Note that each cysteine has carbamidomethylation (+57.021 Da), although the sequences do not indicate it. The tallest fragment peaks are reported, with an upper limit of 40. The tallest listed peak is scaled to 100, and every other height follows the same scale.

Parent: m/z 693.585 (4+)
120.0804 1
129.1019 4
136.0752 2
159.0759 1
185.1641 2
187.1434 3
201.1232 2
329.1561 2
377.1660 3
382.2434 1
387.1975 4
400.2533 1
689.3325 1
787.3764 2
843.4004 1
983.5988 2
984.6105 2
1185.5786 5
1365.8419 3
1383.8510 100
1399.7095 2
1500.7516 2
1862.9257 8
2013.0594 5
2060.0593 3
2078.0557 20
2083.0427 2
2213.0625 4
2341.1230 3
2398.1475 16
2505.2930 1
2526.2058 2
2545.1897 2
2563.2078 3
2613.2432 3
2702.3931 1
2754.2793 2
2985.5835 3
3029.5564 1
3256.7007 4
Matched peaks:
2213.0625,y18
2341.1230,y19 +Q
2398.1475,y20 +G
2526.2058,y21 +Q
2613.2432,y22 +S
159.0759,b2 +TG
689.3325,prec-NH3^4
120.0804,imm. F
Shortlist: {"TGSQGQCTQVRVEFMDDTSRSIIR": "possible, 60%"}
Precursor neutral mass: 2770.311 Da

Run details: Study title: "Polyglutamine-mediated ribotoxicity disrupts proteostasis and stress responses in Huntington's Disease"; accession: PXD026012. The study covers Homo sapiens and Mus musculus. Sample conditions: method: HCD, Orbitrap MS/MS peak list (MaxQuant). The digestion used trypsin. Peaks come from MaxQuant's processed lists, in which most multiply charged fragments are given as 1+.